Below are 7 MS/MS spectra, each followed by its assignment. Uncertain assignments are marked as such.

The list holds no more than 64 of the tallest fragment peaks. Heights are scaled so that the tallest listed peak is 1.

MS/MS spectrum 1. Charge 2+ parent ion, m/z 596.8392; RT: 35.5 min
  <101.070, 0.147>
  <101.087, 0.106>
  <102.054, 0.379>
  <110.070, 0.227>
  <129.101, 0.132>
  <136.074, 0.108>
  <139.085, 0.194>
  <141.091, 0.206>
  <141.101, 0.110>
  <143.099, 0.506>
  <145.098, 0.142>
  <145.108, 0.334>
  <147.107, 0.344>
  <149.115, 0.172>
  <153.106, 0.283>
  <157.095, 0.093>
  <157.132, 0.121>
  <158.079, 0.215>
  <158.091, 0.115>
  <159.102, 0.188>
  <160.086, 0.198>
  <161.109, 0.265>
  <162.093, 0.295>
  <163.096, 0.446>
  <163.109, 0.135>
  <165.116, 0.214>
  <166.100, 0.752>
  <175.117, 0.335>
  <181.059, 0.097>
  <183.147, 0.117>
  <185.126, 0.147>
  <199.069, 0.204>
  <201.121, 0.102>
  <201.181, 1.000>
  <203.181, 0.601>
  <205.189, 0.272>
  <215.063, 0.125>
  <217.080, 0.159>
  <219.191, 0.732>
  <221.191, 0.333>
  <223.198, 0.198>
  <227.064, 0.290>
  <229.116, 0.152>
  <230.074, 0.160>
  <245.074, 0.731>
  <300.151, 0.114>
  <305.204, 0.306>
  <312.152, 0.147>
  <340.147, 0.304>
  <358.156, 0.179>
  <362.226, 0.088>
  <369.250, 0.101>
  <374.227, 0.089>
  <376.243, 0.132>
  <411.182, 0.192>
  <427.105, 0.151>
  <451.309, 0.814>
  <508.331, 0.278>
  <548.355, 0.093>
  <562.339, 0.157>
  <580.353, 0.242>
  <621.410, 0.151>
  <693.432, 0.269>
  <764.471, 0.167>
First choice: EDLAALEK[iTRAQ8plex] [99%]
What each peak is:
102.054,a1
217.080,a2
227.064,b2-H2O
245.074,b2
300.151,int(DLA)
340.147,b3-H2O
358.156,b3
374.227,y4-NH3²⁺
411.182,b4-H2O
451.309,y1
562.339,y2-H2O
580.353,y2
693.432,y3
764.471,y4

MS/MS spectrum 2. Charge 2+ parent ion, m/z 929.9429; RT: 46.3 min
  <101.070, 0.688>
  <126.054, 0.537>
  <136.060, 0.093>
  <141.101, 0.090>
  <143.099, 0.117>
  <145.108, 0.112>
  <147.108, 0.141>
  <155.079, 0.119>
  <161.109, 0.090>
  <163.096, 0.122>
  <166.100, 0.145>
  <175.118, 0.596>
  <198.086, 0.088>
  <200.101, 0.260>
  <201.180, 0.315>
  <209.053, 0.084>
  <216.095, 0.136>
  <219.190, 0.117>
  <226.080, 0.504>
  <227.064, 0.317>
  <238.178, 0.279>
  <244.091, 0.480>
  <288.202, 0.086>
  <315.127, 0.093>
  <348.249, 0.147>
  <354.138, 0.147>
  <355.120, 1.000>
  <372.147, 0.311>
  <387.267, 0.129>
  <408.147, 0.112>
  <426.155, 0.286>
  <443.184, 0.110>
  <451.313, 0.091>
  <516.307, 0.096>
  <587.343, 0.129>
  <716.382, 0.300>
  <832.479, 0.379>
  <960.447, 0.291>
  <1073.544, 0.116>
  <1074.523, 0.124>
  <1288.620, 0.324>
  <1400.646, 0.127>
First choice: QDQAQSQIEDEAEVLR [99%]
What each peak is:
101.070,a1
175.118,y1
200.101,int(QA)
216.095,a2
226.080,b2-H2O
227.064,b2-NH3
244.091,b2
288.202,y2
315.127,int(DQA)
354.138,b3-H2O
355.120,b3-NH3
372.147,b3
387.267,y3
426.155,b4-NH3
443.184,b4
516.307,y4
587.343,y5
716.382,y6
960.447,y8
1073.544,y9
1288.620,y11

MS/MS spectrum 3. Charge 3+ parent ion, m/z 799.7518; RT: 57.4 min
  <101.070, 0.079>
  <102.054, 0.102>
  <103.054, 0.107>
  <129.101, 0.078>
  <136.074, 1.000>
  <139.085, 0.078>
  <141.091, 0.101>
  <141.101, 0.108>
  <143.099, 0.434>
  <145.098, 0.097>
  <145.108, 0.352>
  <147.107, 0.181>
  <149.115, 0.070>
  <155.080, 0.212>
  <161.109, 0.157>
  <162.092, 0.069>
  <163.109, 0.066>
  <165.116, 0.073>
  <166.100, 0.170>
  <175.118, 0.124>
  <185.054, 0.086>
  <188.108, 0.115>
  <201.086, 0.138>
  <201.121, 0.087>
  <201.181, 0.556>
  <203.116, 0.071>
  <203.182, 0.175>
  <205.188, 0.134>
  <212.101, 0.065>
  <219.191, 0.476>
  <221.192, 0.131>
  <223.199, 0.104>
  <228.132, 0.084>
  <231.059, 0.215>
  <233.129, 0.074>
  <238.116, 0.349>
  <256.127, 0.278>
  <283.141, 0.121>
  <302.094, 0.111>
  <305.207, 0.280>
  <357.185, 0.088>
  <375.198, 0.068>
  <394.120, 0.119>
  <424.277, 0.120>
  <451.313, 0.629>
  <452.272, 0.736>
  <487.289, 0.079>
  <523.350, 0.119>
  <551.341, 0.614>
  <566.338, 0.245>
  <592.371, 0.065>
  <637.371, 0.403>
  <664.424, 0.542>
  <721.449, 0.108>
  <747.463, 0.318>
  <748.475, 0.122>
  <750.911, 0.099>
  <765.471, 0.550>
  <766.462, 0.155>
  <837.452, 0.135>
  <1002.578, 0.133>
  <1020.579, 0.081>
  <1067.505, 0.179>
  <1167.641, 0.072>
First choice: [iTRAQ8plex]-FVLTPGTFYN[Deamidated]DAEADK[iTRAQ8plex] [85%]
What each peak is:
102.054,imm. E
136.074,imm. Y
238.116,int(TPG-H2O)
256.127,int(TPG)
302.094,int(N[Deamidated]DA)
305.207,tag ion
375.198,y4-NH3²⁺
394.120,int(YN[Deamidated]D)
424.277,a1
451.313,y1
452.272,b1
523.350,a2
551.341,b2
566.338,y2
637.371,y3
664.424,b3
747.463,b4-H2O
765.471,b4
837.452,y5
1002.578,b7-H2O
1067.505,y7

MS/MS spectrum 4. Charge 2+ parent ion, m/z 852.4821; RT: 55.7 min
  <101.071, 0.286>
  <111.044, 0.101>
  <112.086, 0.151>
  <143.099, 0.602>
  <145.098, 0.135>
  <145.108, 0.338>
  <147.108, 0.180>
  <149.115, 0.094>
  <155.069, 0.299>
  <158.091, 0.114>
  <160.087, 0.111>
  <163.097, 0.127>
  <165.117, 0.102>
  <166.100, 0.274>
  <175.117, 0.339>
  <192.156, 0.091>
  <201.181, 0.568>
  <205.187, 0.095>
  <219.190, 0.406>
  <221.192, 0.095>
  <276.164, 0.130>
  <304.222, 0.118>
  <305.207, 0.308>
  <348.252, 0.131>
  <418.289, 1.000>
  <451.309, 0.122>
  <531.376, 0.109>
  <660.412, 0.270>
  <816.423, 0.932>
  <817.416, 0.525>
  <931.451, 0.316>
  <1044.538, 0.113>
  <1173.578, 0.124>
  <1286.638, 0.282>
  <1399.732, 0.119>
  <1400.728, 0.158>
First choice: [iTRAQ8plex]-LLELN[Deamidated]GQLQNTR [95%]
What each peak is:
101.071,imm. Q
112.086,imm. R-NH3
158.091,y1-NH3
175.117,y1
276.164,y2
305.207,tag ion
418.289,b1
531.376,b2
660.412,b3
816.423,y7
931.451,y8
1044.538,y9
1173.578,y10

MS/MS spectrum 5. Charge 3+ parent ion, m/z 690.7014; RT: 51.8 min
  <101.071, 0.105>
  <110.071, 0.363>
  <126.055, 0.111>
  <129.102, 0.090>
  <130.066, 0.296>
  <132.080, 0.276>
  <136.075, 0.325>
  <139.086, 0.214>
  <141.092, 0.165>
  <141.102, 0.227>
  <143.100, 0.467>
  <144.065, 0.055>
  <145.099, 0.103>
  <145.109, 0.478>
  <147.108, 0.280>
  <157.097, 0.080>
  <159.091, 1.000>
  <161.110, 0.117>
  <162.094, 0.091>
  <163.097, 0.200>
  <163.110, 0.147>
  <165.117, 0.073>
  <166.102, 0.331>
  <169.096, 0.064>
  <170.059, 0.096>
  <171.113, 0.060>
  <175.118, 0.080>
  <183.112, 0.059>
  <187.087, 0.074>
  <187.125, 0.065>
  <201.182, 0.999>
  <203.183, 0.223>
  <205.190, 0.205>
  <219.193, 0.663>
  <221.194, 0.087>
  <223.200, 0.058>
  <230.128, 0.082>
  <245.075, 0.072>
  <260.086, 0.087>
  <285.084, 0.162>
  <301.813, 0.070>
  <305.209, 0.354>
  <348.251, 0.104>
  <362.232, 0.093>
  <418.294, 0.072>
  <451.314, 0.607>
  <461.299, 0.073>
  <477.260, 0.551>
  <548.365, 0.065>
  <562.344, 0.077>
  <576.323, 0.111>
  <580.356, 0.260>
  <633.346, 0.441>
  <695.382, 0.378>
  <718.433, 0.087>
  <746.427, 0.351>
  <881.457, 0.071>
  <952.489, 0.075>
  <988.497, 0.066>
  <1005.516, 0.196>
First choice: [iTRAQ8plex]-GDVGISN[Deamidated]GLAWDEK[iTRAQ8plex] [90%]
What each peak is:
159.091,imm. W
260.086,int(SN[Deamidated]G)
305.209,tag ion
362.232,b1
451.314,y1
477.260,b2
562.344,y2-H2O
576.323,b3
580.356,y2
633.346,b4
695.382,y3
718.433,a5
746.427,b5
881.457,y4
952.489,y5
1005.516,b8

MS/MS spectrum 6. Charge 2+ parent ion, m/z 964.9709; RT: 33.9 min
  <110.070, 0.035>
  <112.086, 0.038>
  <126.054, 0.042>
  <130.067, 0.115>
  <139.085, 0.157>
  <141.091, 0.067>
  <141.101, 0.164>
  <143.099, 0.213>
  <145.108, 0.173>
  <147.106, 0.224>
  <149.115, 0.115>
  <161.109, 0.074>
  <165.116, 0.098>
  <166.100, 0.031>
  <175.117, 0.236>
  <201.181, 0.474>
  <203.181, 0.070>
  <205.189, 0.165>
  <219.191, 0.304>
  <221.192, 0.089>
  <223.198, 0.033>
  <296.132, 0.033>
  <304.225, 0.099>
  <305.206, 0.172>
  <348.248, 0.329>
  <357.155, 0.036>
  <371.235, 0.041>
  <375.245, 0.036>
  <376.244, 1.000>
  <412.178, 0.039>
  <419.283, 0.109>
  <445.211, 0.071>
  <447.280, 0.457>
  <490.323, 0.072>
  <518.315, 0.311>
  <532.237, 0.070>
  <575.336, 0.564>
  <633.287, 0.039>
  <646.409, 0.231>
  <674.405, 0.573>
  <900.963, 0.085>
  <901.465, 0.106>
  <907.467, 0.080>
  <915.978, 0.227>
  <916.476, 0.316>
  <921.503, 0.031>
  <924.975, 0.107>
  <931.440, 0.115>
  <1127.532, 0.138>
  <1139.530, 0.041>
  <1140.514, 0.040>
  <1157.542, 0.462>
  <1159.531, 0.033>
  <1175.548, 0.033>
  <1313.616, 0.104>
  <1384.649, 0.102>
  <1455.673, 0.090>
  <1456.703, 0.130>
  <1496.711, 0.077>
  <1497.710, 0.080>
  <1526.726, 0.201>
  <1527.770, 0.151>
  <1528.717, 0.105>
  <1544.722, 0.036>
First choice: [iTRAQ8plex]-AAAGVPEANITSGGSS[Phospho]R [50%]; [iTRAQ8plex]-AAAGVPEANITSGGS[Phospho]SR [35%]; [iTRAQ8plex]-AAAGVPEANITS[Phospho]GGSSR [5%]
The doubt is over which residue is modified.
What each peak is, assuming the first:
112.086,imm. R-NH3
175.117,y1
305.206,tag ion
348.248,a1
376.244,b1
412.178,int(PEAN)
419.283,a2
445.211,y5-H3PO4
447.280,b2
490.323,a3
518.315,b3
532.237,y6-H3PO4
575.336,b4
633.287,y7-H3PO4
646.409,a5
674.405,b5
915.978,parent-H3PO4²⁺
916.476,parent-H3PO4²⁺ isotope
931.440,y10-H3PO4
1157.542,y12-H3PO4
1313.616,y14-H3PO4
1384.649,y15-H3PO4

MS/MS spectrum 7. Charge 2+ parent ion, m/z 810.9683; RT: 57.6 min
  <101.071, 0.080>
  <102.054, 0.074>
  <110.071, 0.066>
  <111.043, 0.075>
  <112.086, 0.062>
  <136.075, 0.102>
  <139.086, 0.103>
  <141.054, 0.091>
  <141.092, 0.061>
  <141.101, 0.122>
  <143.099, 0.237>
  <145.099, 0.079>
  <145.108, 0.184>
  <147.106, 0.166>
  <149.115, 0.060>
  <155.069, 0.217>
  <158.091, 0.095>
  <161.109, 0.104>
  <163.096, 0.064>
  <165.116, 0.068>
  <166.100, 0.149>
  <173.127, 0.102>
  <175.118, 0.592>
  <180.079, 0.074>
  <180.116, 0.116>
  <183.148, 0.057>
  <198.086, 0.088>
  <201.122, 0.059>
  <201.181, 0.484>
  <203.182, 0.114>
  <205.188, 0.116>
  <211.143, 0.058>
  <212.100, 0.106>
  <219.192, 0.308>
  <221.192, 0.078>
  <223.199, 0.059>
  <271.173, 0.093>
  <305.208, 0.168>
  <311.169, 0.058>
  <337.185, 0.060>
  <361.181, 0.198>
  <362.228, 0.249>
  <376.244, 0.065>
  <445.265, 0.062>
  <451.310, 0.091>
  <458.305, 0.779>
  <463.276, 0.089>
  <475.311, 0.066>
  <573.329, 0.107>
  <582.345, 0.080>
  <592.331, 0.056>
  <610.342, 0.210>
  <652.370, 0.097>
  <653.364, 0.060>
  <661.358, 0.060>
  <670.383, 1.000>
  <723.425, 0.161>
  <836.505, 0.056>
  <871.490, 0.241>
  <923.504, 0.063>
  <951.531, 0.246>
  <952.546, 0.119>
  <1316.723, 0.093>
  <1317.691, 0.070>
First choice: [iTRAQ8plex]-GTFIIDPN[Deamidated]GILR [90%]
What each peak is:
112.086,imm. R-NH3
158.091,y1-NH3
175.118,y1
271.173,y2-NH3
305.208,tag ion
362.228,b1
445.265,b2-H2O
458.305,y4
463.276,b2
573.329,y5
582.345,a3
592.331,b3-H2O
610.342,b3
653.364,y6-NH3
670.383,y6
723.425,b4
836.505,b5
951.531,b6

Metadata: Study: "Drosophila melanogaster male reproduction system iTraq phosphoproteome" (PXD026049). The analysed material came from Drosophila melanogaster. The study asks how Wolbachia (wMel) infection changes the phosphoproteome of the male reproductive system of Drosophila melanogaster, in relation to spermatogenesis. Male reproductive systems from Wolbachia-infected flies and uninfected (Wolbachia-free) flies were compared in three biological replicates each using iTRAQ labelling and phosphopeptide enrichment. The sample: material: male reproductive system (testis, accessory gland, ejaculatory duct, ejaculatory bulb); extract: TiO2 phosphopeptide enrichment; mixed conditions: Wolbachia wMel-infected and uninfected males, 3 replicates each. Protease: trypsin. Setup: Q Exactive HF, HCD.